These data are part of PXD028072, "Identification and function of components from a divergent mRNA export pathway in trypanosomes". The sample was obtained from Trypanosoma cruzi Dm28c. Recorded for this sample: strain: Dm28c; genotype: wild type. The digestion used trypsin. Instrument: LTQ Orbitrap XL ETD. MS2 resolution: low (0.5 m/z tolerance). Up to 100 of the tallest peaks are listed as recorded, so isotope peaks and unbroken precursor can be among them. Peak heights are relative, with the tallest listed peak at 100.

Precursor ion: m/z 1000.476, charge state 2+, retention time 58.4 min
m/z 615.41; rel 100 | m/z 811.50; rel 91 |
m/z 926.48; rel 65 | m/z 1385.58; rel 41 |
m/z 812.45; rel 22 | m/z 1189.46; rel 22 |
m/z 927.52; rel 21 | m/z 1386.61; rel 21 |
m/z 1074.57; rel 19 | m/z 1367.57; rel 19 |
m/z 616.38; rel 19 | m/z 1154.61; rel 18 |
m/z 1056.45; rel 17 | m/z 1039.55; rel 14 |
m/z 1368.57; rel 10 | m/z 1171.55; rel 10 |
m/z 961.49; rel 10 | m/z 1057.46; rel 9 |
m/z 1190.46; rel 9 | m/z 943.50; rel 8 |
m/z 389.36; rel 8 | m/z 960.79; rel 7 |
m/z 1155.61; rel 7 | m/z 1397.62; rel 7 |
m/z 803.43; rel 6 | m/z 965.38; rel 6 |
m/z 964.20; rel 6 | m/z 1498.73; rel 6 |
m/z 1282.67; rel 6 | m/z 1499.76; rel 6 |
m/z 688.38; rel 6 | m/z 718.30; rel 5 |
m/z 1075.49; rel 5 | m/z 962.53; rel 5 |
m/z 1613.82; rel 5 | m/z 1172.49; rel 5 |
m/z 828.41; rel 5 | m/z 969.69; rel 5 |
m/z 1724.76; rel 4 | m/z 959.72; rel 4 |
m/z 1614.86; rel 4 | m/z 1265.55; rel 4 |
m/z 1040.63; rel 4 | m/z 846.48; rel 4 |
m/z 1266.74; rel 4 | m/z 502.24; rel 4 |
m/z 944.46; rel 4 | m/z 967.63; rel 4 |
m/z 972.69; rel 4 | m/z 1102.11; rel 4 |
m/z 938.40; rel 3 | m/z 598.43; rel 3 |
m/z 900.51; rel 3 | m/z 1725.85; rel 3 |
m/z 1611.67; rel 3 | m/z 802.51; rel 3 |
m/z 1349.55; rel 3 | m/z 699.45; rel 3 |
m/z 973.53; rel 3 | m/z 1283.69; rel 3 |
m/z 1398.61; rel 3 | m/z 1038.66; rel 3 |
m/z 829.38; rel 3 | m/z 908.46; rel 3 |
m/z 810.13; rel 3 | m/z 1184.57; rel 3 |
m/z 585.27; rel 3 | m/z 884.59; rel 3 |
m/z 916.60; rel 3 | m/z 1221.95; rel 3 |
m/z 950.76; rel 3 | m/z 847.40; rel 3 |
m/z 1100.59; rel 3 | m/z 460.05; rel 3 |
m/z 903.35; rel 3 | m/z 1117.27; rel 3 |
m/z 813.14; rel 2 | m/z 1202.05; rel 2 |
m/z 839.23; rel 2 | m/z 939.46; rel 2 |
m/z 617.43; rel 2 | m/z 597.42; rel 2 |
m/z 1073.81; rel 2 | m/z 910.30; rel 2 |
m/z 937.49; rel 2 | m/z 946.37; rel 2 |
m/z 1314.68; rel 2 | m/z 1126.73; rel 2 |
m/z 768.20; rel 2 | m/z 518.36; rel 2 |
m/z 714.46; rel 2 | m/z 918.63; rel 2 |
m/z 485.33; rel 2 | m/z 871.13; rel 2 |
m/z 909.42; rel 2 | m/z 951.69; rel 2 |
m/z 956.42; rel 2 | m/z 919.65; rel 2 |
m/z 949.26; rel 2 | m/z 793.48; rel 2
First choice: DGTLDTDQDIDPVPEITR [0.99]
Mods: none
Explained intensity: 77%
Cleavages seen: 13 of 17
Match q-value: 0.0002
Precursor neutral mass: 1998.937 Da
Order not fixed by the main ion series: D1-L4, T17-R18
Explained peaks: 389.36: y3; 518.36: y4; 615.41: y5; 714.46: y6; 811.50: y7; 926.48: y8; 1039.55: y9; 1154.61: y10; 1282.67: y11; 1397.62: y12; 1498.73: y13; 1613.82: y14; 502.24: b5; 718.30: b7; 846.48: b8; 961.49: b9; 1074.57: b10; 1189.46: b11; 1385.58: b13; 1611.67: b15; 1724.76: b16; 597.42: y5-H2O; 793.48: y7-H2O; 908.46: y8-H2O; 585.27: b6-H2O; 828.41: b8-H2O; 1056.45: b10-H2O; 1171.55: b11-H2O; 1367.57: b13-H2O; 616.38: y5+i; 812.45: y7+i; 847.40: b8+i; 927.52: y8+i; 962.53: b9+i; 1040.63: y9+i; 1075.49: b10+i; 1155.61: y10+i; 1190.46: b11+i; 1283.69: y11+i; 1386.61: b13+i; 1398.61: y12+i; 1499.76: y13+i; 1614.86: y14+i; 1725.85: b16+i